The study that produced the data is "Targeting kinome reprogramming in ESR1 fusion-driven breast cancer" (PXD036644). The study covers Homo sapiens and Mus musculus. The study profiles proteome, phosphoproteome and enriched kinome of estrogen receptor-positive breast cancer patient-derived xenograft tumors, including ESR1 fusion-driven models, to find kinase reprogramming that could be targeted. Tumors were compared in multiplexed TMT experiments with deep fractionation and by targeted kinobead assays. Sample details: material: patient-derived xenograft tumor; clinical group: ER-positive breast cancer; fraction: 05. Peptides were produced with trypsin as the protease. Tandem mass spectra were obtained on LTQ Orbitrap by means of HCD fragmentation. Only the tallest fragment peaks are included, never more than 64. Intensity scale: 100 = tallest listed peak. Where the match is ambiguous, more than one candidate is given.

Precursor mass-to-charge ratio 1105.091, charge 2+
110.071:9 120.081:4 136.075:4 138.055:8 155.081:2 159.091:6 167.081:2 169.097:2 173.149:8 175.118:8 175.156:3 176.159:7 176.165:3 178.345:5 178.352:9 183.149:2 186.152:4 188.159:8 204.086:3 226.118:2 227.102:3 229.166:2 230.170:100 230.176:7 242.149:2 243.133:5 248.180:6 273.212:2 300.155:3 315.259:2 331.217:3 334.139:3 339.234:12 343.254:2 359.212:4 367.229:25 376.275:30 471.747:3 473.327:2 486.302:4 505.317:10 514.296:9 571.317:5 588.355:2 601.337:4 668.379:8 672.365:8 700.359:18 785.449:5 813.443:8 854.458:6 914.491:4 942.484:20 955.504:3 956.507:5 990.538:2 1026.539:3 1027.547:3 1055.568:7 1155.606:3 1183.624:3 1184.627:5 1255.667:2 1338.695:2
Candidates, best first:
* (tmt)-HFGELEIQATWYEK(tmt), high, 99%
PTMs: a TMT 6/10/11-plex tag on the N-terminus and a TMT 6/10/11-plex tag on K14 | Calculated monoisotopic mass: 2208.1621 Da | Neutral mass: 2208.167 Da | Residues whose order the peaks leave open: none
Peak assignments: y1+ (376.275), y2+ (505.317), y3+ (668.379), y4+ (854.458), y5+ (955.504), y6+ (1026.539), b1+ (367.229), b2+ (514.296), b3+ (571.317), b4+ (700.359), b5+ (813.443), b6+ (942.484), b7+ (1055.568), b8+ (1183.624), b10-NH3+ (1338.695), a1+ (339.234), a2+ (486.302), a4+ (672.365), a5+ (785.449), a6+ (914.491), int IQ (242.149), int EL (243.133), int GEL (300.155), int FGE (334.139), H immonium (110.071), F immonium (120.081), Y immonium (136.075), W immonium (159.091), tag ion (230.170), y6+ 13C (1027.547)